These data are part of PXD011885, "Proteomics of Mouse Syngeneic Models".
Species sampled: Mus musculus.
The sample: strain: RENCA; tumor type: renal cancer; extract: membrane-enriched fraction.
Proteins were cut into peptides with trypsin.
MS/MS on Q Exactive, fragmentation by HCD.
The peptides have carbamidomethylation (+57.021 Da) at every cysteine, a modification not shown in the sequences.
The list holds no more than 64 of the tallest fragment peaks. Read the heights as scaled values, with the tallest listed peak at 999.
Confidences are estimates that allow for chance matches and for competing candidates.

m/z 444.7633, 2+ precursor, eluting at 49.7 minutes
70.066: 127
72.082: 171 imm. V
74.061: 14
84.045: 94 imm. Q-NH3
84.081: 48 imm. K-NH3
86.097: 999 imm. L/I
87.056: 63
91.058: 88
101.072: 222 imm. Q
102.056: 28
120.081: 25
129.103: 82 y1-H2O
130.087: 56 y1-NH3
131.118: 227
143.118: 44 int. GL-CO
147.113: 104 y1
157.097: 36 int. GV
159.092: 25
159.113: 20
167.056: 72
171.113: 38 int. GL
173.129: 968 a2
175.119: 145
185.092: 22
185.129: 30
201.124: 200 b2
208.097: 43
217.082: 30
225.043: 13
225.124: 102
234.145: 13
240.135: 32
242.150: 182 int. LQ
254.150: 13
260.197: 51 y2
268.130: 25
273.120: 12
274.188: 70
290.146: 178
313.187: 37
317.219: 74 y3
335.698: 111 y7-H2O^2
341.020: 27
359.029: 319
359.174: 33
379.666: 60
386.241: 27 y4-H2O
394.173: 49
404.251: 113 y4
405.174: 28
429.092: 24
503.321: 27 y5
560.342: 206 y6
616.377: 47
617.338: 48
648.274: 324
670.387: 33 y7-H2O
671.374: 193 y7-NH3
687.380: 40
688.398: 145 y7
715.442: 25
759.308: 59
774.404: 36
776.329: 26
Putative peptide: SLQGVSGLK (99%)
Modifications: none
Explained intensity: 62%
Bonds covered: 7 of 8
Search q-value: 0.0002
From protein: Serine palmitoyltransferase 1 (Sptlc1, O35704)
Protein positions: 376-384
Organism: Mus musculus
Precursor neutral mass: 887.512 Da
Stretches of unproven order: S1-L2